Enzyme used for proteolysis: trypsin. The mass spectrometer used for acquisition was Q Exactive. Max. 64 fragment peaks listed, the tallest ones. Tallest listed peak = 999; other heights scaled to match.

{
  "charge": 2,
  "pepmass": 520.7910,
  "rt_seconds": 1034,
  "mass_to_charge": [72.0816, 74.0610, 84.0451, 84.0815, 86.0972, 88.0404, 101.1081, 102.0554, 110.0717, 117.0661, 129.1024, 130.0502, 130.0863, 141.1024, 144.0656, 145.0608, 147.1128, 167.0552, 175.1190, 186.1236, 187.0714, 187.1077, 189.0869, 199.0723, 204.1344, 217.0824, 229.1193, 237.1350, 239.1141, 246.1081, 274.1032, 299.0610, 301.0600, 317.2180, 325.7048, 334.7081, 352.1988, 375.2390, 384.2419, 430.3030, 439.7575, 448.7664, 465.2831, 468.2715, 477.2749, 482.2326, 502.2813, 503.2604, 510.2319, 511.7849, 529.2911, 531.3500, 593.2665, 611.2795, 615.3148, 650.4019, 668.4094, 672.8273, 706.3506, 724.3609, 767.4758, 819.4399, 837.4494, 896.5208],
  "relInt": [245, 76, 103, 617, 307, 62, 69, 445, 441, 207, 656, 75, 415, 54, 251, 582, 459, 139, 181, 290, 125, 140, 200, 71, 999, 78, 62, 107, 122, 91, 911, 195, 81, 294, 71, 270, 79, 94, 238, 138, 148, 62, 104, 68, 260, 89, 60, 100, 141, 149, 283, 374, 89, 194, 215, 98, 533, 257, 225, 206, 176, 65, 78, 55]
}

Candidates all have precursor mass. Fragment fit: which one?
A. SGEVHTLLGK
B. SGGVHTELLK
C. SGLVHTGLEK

Answer: A

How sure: very high
Assigned peaks: {"immonium V": 72.08, "immonium T": 74.06, "immonium E-H2O": 84.05, "immonium K-NH3": 84.08, "immonium L/I": 86.10, "immonium K": 101.11, "immonium E": 102.06, "immonium H": 110.07, "a2": 117.07, "y1-H2O": 129.10, "y1-NH3": 130.09, "b2": 145.06, "y1": 147.11, "y2-H2O": 186.12, "int. GE": 187.07, "y2-NH3": 187.11, "y2": 204.13, "int. EV": 229.12, "int. VH": 237.14, "int. HT": 239.11, "a3": 246.11, "b3": 274.10, "y3": 317.22, "y6-H2O++": 325.70, "y6++": 334.71, "int. HTL": 352.20, "y7-H2O++": 375.24, "y7++": 384.24, "y4": 430.30, "y8-H2O++": 439.76, "y8++": 448.77, "int. HTLL": 465.28, "y9-H2O++": 468.27, "y9++": 477.27, "a5": 482.23, "b5": 510.23, "p-H2O++": 511.78, "y5": 531.35, "b6-H2O": 593.27, "b6": 611.28, "y6-H2O": 650.40, "y6": 668.41, "b7-H2O": 706.35, "b7": 724.36, "y7": 767.48, "b8-H2O": 819.44, "b8": 837.45, "y8": 896.52}